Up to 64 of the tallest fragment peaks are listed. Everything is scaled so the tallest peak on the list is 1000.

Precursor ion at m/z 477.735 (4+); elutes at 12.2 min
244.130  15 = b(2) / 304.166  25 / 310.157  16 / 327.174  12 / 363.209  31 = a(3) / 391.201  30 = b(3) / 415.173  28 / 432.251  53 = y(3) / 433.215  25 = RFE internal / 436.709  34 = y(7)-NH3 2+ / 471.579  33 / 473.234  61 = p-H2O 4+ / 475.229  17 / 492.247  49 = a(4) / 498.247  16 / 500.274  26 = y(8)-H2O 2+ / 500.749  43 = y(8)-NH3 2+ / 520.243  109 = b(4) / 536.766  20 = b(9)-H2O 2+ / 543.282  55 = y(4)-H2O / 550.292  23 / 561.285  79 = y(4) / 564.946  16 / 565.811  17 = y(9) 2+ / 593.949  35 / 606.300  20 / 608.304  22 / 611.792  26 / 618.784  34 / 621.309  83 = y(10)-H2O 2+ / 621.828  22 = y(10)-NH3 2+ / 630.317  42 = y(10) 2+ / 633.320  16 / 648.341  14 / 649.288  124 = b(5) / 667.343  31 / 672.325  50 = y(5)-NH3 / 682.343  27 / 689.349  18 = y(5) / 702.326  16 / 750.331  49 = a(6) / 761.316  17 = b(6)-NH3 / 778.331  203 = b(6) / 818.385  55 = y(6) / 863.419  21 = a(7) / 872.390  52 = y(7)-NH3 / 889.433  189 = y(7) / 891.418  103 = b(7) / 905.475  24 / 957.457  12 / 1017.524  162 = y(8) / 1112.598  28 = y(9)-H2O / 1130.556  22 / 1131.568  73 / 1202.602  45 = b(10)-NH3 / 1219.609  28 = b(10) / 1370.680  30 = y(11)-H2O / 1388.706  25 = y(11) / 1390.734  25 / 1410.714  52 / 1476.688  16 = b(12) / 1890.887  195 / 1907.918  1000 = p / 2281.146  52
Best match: SRFEEEIKAEQEERK (confidence 99%)
Mods: none
Matched intensity: 77%
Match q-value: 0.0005

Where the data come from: The sample analysed here came from Rattus norvegicus. Conditions of this sample: material: striatal slice releasate; extract: C18 microbead capture. Note that the peptides were measured with no protease digestion. MS instrument: timsTOF Pro 2.